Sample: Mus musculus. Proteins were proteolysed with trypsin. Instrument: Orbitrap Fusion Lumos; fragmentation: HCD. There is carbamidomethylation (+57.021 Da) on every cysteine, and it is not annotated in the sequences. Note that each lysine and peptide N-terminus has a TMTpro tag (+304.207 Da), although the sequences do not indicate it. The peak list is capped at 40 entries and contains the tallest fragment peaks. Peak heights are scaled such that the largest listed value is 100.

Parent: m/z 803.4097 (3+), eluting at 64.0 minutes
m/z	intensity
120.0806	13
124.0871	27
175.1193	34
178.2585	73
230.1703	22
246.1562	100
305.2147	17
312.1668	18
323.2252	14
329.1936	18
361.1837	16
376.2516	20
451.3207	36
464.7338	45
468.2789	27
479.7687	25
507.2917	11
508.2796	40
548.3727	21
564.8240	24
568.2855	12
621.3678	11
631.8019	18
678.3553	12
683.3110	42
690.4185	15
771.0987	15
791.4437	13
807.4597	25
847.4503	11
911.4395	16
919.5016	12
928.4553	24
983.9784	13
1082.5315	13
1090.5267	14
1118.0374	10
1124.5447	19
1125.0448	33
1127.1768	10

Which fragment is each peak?
175.1193 is y1 +R, 246.1562 is y2 +A, 361.1837 is y3 +D, 928.4553 is y8, 464.7338 is y8^2, 376.2516 is b1 +A, 507.2917 is b2 +M, 678.3553 is b4 +GN, 791.4437 is b5 +L, 919.5016 is b6 +Q, 911.4395 is y8-NH3, 568.2855 is internal PQRAD, 683.3110 is internal PQRADD, 120.0806 is Imm-F, 305.2147 is cleaved tag

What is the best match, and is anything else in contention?
AMGNLQIDFADPQRADDAR [fairly high]